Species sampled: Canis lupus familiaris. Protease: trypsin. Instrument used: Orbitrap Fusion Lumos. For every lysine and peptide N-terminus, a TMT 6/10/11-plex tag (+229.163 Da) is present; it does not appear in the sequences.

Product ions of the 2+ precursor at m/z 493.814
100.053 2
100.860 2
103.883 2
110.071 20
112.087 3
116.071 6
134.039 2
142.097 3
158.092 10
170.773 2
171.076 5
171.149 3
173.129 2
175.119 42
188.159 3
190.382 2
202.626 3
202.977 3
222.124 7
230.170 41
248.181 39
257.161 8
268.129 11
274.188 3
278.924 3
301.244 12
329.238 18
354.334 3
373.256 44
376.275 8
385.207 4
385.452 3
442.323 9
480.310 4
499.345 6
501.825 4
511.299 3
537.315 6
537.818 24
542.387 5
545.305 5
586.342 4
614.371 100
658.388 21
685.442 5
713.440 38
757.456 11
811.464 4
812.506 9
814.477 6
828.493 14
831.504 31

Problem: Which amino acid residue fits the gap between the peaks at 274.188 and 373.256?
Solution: The gap amounts to 99.068; the matching residue is valine (V) at residue mass 99.068.

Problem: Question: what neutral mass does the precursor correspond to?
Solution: The m/z less the proton mass (1.00728), all multiplied by 2, is 985.613 Da.

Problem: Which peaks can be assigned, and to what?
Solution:
112.087	imm. R-NH3
158.092	y1-NH3
175.119	y1
230.170	whole tag
257.161	y2-NH3
274.188	y2
301.244	a1
329.238	b1
373.256	y3
385.207	internal-LGDV
442.323	b2
499.345	b3
545.305	y5
614.371	b4
658.388	y6
685.442	a5
713.440	b5
812.506	b6

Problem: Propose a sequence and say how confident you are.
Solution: {"VLGDVVR": "very high, 99%"}

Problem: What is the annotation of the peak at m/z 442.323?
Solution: The ion b2 accounts for m/z 442.323: the first 2 residues (VL), charge 1+.

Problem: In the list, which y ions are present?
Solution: y1, y2, y3, y5 and y6.

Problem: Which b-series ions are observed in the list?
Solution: b1, b2, b3, b4, b5 and b6.

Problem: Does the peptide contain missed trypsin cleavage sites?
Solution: Missed sites: 0.